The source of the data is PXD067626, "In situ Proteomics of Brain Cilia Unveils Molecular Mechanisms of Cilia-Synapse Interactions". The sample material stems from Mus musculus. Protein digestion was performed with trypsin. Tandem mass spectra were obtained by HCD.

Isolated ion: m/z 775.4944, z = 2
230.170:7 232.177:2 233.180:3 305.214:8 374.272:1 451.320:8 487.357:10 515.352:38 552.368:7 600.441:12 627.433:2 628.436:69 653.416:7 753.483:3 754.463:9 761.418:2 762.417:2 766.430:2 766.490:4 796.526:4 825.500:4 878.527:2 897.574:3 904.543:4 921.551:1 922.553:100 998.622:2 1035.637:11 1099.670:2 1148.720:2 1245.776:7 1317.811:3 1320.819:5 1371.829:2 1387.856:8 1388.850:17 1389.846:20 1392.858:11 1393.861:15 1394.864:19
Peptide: (+304.21)-PLLPATTTK(+304.21), very strong, 99%
Modified residues: a TMTpro tag on the N-terminus and a TMTpro tag on K9
Formula: C59[13C]14H126N12[15N]4O19
Matched intensity: 70%
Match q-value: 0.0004
From protein: PH and SEC7 domain-containing protein 3 (Psd3, Q2PFD7)
Taxon: Mus musculus
Observed mass: 1548.974 Da
Ion assignments: 305.21 whole tag | 374.27 a1 | 451.32 y1 | 487.36 a2 | 515.35 b2 | 552.37 y2 | 600.44 a3 | 628.44 b3 | 653.42 y3 | 754.46 y4 | 766.49 precursor-H2O++ | 796.53 b5 | 825.50 y5 | 897.57 b6 | 904.54 y6-H2O | 922.55 y6 | 998.62 b7 | 1035.64 y7 | 1099.67 b8 | 1148.72 y8